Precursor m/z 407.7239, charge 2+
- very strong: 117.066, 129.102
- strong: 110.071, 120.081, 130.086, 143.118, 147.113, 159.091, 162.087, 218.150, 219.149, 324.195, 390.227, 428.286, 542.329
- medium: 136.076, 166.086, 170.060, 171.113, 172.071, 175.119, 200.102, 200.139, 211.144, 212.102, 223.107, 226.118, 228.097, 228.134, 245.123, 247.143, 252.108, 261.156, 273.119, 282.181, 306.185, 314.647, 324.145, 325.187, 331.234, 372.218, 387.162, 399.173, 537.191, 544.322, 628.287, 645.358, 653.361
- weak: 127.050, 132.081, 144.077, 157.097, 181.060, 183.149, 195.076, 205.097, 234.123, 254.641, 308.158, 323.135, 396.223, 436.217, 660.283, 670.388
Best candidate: (+57.02)-SQNPLAK
Chance of being right: 0.90
Theoretical neutral mass: 813.4345 Da; Precursor error: -1.5 ppm; Intensity explained: 44%; Bond coverage: 6 of 6; Order not fixed by the main ion series: none
Fragment annotation:
- y1-H2O, 129.102
- a1, 117.066
- y1, 147.113
- y4, 428.286
- y1-NH3, 130.086
- y5, 542.329
- y2, 218.150
- y2-H2O, 200.139
- y6-NH3, 653.361
- b2, 273.119
- b3, 387.162
- internal NPL, 325.187
- internal PLA, 282.181
- y3, 331.234
- a2, 245.123
- y6, 670.388
- internal NPLA, 396.223

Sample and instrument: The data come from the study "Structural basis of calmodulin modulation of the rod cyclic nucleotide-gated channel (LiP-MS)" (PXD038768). Species: Bos taurus. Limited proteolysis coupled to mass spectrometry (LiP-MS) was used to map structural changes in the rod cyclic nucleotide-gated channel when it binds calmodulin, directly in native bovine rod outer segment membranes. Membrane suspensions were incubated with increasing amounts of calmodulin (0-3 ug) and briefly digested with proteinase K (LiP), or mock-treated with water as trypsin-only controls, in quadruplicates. Recorded for this sample: material: rod outer segment membranes. enzyme=trypsin. Instrument: Orbitrap Exploris 480 (fragmentation by HCD).